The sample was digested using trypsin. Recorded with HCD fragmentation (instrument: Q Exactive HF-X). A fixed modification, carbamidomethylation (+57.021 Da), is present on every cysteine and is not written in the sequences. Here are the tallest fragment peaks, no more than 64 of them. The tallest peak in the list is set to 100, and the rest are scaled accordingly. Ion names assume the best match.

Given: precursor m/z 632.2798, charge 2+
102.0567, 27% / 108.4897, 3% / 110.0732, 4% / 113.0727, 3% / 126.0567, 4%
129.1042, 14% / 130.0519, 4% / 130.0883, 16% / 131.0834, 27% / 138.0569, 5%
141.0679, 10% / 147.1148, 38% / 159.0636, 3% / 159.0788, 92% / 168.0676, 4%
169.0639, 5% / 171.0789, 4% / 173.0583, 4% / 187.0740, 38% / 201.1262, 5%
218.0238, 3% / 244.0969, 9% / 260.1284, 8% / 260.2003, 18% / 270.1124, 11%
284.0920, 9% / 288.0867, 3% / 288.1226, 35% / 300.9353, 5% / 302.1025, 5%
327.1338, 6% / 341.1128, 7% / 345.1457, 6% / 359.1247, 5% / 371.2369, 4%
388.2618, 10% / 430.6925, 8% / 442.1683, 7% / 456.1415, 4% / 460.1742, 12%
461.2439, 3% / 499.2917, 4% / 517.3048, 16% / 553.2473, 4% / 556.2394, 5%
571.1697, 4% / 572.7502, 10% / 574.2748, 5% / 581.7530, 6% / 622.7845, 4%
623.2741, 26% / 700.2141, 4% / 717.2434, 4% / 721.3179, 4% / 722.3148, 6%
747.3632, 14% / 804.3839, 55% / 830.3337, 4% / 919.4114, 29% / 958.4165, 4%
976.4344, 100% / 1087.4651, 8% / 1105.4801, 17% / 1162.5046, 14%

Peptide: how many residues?
The peptide has 12 residues.

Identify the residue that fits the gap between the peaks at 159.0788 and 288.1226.
The difference is 129.0438, which corresponds to glutamate (E), residue mass 129.0426.

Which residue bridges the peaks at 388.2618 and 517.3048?
Subtraction gives 129.0430, which matches the residue mass of glutamate (E) (129.0426).

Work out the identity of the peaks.
147.11 y1, 260.20 y2, 388.26 y3, 517.30 y4, 747.36 y6, 804.38 y7, 919.41 y8, 976.43 y9, 1105.48 y10, 553.25 y10^2+, 1162.50 y11, 581.75 y11^2+, 159.08 b2, 288.12 b3, 345.15 b4, 460.17 b5, 129.10 y1-H2O, 130.09 y1-NH3, 371.24 y3-NH3, 499.29 y4-H2O, 958.42 y9-H2O, 1087.47 y10-H2O, 572.75 y11-H2O^2+, 141.07 b2-H2O, 270.11 b3-H2O, 327.13 b4-H2O, 131.08 a2, 260.13 a3, 623.27 precursor-H2O^2+, 169.06 int(GE-H2O), 173.06 int(GD), 187.07 int(GE), 244.10 int(GEG), 284.09 int(EGD-H2O), 288.09 int(DGD), 302.10 int(EGD), 359.12 int(GEGD), 102.06 Imm-E

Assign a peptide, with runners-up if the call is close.
* TGEGDGDDEQIK	very high

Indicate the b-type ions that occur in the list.
b2, b3, b4 and b5.